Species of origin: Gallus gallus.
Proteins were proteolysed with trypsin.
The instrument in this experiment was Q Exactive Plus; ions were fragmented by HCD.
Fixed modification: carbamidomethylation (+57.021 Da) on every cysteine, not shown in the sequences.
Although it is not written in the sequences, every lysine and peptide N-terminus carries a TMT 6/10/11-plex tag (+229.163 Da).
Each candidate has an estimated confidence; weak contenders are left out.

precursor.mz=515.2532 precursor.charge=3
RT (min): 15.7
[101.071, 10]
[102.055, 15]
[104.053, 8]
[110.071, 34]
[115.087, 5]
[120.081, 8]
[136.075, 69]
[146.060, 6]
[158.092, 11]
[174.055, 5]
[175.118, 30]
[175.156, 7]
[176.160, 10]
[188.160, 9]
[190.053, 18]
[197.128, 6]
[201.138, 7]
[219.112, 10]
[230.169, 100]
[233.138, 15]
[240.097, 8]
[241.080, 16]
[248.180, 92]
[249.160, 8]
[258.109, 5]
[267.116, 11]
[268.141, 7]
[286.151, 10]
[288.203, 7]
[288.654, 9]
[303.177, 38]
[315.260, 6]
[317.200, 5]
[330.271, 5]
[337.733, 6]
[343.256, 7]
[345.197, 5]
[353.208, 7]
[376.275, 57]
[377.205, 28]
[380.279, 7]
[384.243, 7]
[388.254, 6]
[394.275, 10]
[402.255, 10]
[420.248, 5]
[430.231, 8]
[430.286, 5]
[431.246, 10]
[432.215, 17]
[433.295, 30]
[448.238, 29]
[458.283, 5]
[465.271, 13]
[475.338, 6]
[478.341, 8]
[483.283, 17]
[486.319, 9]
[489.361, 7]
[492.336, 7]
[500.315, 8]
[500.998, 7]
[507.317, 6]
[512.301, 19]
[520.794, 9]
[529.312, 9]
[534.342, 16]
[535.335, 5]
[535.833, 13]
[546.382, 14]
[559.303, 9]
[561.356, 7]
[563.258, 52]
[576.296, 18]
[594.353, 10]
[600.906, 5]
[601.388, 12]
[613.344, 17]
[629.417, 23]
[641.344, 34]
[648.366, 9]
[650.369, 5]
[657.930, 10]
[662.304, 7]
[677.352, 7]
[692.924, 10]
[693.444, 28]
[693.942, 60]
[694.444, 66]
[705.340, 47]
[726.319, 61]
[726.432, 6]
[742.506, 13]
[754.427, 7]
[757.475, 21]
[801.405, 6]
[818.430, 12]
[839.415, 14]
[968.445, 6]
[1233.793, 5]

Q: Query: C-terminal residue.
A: Arginine (R)

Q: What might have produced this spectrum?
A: M(ox)AQELYMEQR (99%)

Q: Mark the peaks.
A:
101.071 → immonium Q
102.055 → immonium E
104.053 → immonium M
136.075 → immonium Y
158.092 → y1-NH3
175.118 → y1
230.169 → whole tag
286.151 → y2-NH3
303.177 → y2
377.205 → b1
384.243 → b2-CH4SO
420.248 → a2
430.231 → b2-H2O
432.215 → y3
448.238 → b2
512.301 → b3-CH4SO
563.258 → y4
576.296 → b3
641.344 → b4-CH4SO
705.340 → b4
726.319 → y5
754.427 → b5-CH4SO
801.405 → b5-NH3
818.430 → b5
839.415 → y6
968.445 → y7

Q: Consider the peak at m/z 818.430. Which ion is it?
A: That's b5 at m/z 818.430, in other words the first 5 residues (MAQEL), charge 1+.

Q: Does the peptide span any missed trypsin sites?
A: No missed sites.

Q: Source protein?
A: Eukaryotic translation initiation factor 3 subunit B (EIF3B, A0A8V0ZC55), residues 747 to 756.

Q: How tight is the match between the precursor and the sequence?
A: Theoretical m/z 515.2531; mass error +0.3 ppm.